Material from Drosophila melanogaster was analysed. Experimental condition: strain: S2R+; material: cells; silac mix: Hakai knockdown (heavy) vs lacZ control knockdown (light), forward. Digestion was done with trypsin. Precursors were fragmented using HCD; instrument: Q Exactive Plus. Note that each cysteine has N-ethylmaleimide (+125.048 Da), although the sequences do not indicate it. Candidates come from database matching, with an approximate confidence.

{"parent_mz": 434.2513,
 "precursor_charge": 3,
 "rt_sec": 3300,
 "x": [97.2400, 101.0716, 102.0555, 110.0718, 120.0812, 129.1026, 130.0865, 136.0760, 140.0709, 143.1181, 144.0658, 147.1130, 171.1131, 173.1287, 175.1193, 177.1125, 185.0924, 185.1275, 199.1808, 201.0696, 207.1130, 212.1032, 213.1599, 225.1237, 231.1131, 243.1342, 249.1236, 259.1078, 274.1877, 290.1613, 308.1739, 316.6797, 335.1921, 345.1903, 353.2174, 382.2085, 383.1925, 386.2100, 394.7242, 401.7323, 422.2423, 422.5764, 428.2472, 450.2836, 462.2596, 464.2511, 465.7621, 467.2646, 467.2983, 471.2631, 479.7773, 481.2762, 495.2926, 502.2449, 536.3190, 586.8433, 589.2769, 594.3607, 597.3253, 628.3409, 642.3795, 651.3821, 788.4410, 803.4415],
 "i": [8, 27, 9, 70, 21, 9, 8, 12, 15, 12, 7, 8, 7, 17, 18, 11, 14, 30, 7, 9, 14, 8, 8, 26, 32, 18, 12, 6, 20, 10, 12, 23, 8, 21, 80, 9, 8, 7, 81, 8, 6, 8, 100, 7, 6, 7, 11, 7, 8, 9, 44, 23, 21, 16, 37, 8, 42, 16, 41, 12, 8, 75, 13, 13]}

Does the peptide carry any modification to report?
Yes. Present: a heavy SILAC label on R12.

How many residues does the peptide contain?
Length: 12 residues.

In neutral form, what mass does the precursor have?
It is 1299.732 Da, since (m/z − 1.00728) × 3 gives that value.

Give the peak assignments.
  185.1275 y1 +R(+10.01)
  353.2174 y3 +PA
  177.1125 y3 2+
  481.2762 y4 +Q
  594.3607 y5 +L
  651.3821 y6 +G
  788.4410 y7 +H
  394.7242 y7 2+
  479.7773 y9 2+ +GI
  536.3190 y10 2+ +L
  586.8433 y11 2+ +T
  464.2511 y4-NH3
  386.2100 y7-NH3 2+
  471.2631 y9-NH3 2+
  212.1032 b2-H2O
  382.2085 b4-H2O
  383.1925 b4-NH3
  495.2926 b5-H2O
  316.6797 b6-H2O 2+
  345.1903 b7-H2O 2+
  803.4415 b8-NH3
  401.7323 b8-H2O 2+
  465.7621 b9-H2O 2+
  101.0716 a1
  428.2472 precursor-H2O 3+
  143.1181 int. LG-CO
  171.1131 int. LG
  308.1739 int. GIH
  110.0718 imm(H)

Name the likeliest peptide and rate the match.
* QTLGIHGLQPAR(+10.01) (99%)